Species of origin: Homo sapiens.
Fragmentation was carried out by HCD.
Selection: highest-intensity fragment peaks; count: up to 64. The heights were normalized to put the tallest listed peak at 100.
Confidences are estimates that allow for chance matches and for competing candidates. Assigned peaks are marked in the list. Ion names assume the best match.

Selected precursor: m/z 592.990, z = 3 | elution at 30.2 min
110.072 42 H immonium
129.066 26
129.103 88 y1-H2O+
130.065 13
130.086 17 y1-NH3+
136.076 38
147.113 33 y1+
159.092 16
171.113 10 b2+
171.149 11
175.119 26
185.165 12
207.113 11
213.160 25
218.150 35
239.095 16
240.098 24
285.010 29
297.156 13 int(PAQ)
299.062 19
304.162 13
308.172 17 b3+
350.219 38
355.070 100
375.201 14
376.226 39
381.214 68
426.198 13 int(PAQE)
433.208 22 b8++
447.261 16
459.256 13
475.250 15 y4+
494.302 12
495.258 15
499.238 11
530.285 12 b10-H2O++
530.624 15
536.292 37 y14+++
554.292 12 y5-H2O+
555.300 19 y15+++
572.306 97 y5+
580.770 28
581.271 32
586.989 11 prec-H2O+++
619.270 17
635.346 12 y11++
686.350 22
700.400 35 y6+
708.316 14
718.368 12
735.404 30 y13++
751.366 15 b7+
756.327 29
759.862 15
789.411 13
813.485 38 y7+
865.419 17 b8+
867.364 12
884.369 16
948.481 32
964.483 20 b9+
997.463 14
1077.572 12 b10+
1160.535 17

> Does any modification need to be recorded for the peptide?
No, there is none to report.

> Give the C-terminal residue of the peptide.
The residue is lysine (K).

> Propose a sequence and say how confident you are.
{"LGHSLNENVLKPAQEK": "90%"}